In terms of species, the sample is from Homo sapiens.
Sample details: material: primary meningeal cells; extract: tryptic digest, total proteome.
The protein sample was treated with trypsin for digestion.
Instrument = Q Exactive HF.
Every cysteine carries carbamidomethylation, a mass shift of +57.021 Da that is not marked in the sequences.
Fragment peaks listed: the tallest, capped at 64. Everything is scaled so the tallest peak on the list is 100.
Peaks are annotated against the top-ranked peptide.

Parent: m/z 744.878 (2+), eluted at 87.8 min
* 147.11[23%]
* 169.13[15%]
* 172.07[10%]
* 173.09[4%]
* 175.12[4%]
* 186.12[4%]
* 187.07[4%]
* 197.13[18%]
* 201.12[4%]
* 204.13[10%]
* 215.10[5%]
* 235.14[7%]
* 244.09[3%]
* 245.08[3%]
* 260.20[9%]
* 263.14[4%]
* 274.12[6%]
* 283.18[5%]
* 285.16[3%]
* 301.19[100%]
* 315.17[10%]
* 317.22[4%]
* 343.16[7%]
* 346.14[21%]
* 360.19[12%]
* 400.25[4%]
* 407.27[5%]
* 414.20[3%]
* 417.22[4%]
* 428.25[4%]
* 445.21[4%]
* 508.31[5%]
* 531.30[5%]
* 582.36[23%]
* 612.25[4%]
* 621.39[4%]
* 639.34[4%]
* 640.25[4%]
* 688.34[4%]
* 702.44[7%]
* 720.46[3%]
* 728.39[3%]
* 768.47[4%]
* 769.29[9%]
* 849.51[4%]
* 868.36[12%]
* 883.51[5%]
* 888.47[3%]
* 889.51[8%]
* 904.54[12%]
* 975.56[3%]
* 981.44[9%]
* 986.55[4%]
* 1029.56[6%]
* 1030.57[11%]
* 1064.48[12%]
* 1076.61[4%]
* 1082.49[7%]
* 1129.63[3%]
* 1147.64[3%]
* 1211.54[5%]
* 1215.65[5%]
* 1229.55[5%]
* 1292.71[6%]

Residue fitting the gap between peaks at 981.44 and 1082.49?
The gap equals 101.05 and corresponds to threonine (T), which has a residue mass of 101.05.

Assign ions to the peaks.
[(147.11, "y1"), (260.20, "y2"), (407.27, "y3"), (508.31, "y4"), (621.39, "y5"), (720.46, "y6"), (849.51, "y7"), (986.55, "y8"), (1215.65, "y10"), (688.34, "y11(2+)"), (274.12, "b2"), (640.25, "b5"), (769.29, "b6"), (868.36, "b7"), (981.44, "b8"), (1082.49, "b9"), (1229.55, "b10"), (702.44, "y6-18"), (1064.48, "b9-18"), (1211.54, "b10-18"), (612.25, "a5")]

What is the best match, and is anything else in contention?
LCNDHEVLTFIK
Probability: 0.99

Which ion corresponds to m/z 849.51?
The peak at m/z 849.51 is y7: the last 7 residues (EVLTFIK), charge 1+.

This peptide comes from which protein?
Heterogeneous nuclear ribonucleoprotein L-like (HNRNPLL, Q8WVV9), residues 473 to 484.

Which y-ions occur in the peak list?
y1, y2, y3, y4, y5, y6, y7, y8, y10 and y11.

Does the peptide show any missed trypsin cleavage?
Missed sites: 0.